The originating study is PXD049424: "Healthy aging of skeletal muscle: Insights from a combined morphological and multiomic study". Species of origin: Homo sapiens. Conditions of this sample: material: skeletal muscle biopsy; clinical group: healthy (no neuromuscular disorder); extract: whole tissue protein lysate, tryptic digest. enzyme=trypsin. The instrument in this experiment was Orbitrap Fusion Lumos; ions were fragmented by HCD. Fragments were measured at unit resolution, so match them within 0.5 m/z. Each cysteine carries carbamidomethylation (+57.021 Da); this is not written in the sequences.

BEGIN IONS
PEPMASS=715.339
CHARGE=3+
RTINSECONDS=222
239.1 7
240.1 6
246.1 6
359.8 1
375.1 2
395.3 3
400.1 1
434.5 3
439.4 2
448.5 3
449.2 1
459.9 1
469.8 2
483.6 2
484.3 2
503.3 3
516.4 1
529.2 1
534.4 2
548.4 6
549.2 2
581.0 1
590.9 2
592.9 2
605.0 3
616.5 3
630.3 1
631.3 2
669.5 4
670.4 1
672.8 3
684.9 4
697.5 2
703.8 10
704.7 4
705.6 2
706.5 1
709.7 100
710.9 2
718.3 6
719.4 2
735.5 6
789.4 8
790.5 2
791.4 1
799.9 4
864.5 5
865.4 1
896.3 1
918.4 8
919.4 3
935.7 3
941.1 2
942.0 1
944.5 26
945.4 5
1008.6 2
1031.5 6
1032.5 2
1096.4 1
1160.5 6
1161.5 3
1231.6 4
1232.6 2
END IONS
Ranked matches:
1) QKCEETHAELEASQKEAR [99%]
Calculated monoisotopic mass: 2142.9964 Da | Matched intensity: 38% | From protein: Myosin-2 (MYH2, Q9UKX2) | Residues: 1464-1481 | Observed mass: 2142.995 Da | Order taken from the database: Q1-K2, K15-E16, A17-R18
Peaks accounted for:
239.1 → b2-H2O
246.1 → y2
395.3 → y7 2+
503.3 → y4
616.5 → y11 2+
631.3 → y5
684.9 → y12 2+
718.3 → y6
719.4 → y6 iso1
735.5 → y13 2+
789.4 → y7
790.5 → y7 iso1
799.9 → y14 2+
864.5 → y15 2+
918.4 → y8
919.4 → y8 iso1
944.5 → y16 2+
1031.5 → y9
1032.5 → y9 iso1
1160.5 → y10
1161.5 → y10 iso1
1231.6 → y11
1232.6 → y11 iso1